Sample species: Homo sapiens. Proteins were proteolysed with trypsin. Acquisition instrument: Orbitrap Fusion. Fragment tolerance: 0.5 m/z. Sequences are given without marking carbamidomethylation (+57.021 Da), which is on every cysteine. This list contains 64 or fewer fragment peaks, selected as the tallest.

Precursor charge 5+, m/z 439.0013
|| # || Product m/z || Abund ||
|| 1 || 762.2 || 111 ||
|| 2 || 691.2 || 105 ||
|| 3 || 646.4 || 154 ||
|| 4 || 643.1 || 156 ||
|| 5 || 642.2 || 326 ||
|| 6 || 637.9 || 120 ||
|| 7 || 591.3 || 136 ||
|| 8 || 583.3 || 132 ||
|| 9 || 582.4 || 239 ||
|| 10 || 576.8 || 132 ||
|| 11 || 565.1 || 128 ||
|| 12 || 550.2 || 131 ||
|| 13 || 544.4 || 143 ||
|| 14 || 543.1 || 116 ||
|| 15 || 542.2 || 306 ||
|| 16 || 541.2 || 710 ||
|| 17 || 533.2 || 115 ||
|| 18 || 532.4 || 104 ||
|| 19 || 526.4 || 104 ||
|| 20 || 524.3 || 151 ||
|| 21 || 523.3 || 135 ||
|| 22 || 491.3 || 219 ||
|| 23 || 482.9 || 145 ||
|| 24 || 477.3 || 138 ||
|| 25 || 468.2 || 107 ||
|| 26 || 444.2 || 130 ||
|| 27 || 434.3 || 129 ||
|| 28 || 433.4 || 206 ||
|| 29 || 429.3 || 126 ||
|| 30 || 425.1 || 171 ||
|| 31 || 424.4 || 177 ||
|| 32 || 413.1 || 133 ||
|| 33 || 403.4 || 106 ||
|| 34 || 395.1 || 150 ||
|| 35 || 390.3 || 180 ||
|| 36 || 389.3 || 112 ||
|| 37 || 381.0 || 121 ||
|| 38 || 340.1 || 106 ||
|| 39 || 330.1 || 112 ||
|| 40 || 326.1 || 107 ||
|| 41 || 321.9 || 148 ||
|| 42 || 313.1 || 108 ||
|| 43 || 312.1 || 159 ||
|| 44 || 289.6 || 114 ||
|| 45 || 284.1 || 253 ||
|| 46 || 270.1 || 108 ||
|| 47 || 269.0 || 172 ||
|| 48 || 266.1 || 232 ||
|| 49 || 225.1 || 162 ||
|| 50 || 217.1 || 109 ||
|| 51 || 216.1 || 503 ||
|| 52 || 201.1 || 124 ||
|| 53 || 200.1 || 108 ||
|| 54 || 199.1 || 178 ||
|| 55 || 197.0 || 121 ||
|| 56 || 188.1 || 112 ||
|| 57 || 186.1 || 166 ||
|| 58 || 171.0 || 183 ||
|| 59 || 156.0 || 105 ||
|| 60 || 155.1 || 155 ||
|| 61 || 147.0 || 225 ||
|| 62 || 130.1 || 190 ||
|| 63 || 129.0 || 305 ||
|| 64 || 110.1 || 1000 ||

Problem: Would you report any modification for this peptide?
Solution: No modifications to list.

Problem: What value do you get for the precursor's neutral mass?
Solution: 2189.970 Da, obtained as 5 × (m/z − 1.00728).

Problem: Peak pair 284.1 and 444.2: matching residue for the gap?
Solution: A residue mass of 160.0, that of cysteine (C) with carbamidomethylation, matches the observed gap of 160.1.

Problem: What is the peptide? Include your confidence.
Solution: NTNVNAMHQVTDSHTPCHK
Conf.: almost certain, 99%

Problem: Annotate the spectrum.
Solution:
110.1 H immonium
129.0 y1-H2O
147.0 y1
216.1 b2
266.1 y2-H2O
284.1 y2
312.1 b3-H2O
330.1 b3
429.3 b4
444.2 y3
541.2 y4
542.2 y4 13C
591.3 y10 2+
642.2 y5
643.1 y5 13C

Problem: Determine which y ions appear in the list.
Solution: y1, y2, y3, y4, y5 and y10.

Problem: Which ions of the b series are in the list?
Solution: b2, b3 and b4.

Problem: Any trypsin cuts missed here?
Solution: Count: 0.